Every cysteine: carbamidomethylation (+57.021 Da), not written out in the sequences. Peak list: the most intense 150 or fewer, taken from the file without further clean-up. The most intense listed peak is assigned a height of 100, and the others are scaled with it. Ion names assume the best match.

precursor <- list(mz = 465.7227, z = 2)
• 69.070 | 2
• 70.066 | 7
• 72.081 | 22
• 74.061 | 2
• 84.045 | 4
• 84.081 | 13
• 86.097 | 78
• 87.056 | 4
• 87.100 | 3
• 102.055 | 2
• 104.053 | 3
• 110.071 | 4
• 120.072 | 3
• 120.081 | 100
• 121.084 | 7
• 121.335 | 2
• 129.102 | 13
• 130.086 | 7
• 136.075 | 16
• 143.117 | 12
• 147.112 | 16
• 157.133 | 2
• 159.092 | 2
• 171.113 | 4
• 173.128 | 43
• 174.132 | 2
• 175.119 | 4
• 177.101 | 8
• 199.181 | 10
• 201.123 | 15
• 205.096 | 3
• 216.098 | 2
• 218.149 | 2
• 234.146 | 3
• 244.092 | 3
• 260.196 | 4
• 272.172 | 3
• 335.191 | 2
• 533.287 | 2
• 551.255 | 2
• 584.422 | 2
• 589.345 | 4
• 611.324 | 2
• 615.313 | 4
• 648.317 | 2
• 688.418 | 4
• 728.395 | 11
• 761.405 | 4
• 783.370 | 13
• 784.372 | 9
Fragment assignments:
* 147.11 = y1 +K
* 260.20 = y2 +I
* 611.32 = y5 +GYM
* 783.37 = y7 +GD
* 205.10 = b2 +FG
* 129.10 = y1-H2O
* 130.09 = y1-NH3
* 177.10 = a2
* 84.08 = Imm-K-NH3
* 86.10 = Imm-L/I
* 104.05 = Imm-M
* 120.08 = Imm-F
* 136.08 = Imm-Y
* 87.10 = Imm-L/I 13C
* 121.08 = Imm-F 13C
* 784.37 = y7 13C
Proposed sequence: FGDGYMIK
Probability: 95%
Other possibilities: none found
Monoisotopic mass: 929.4317 Da; Mass error: -0.9 ppm; Intensity explained: 60%; Cleavages seen: 5 of 7; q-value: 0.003; Precursor neutral mass: 929.431 Da; Stretches of unproven order: G4-M6

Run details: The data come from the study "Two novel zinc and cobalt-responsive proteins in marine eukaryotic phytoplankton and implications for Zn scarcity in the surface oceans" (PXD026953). Experimental condition: organism: Thalassiosira pseudonana; strain: CCMP1335; material: whole cells; treatment: zinc added (no cobalt); time: log phase; medium: EDTA-buffered trace metal seawater medium. Protease used: trypsin. Analysis was carried out on Q Exactive.